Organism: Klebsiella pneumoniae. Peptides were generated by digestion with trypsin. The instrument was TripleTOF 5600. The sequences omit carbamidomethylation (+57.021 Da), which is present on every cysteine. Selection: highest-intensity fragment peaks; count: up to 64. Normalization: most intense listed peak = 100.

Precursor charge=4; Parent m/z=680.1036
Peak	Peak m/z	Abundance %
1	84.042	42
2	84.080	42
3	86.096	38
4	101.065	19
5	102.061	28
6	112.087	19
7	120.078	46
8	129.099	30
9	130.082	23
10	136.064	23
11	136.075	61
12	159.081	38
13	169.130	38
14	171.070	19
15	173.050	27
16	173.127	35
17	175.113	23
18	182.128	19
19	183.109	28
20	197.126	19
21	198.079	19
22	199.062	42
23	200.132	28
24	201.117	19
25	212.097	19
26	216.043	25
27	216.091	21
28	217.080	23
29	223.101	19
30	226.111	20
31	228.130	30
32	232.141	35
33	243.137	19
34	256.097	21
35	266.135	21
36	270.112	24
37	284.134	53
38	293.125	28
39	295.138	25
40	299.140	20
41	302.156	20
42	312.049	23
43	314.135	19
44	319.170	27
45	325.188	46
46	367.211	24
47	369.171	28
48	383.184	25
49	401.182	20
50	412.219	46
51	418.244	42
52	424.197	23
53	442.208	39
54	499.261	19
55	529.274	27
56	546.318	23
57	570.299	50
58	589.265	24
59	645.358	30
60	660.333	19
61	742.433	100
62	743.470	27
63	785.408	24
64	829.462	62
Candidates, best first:
1) GDQSLTLKPGESAFVAASESPVQVSGR - fairly high, 90%
Measured neutral mass: 2716.385 Da
Peak annotations: 84.080 (immonium K-NH3) | 86.096 (immonium L/I) | 112.087 (immonium R-NH3) | 120.078 (immonium F) | 232.141 (y2) | 314.135 (int(ESP)) | 319.170 (y3) | 325.188 (int(PVQ)) | 412.219 (int(KPGE)) | 418.244 (y4) | 499.261 (b10²⁺) | 529.274 (y5-NH3) | 589.265 (int(PGESAF)) | 645.358 (y6) | 742.433 (y7) | 829.462 (y8)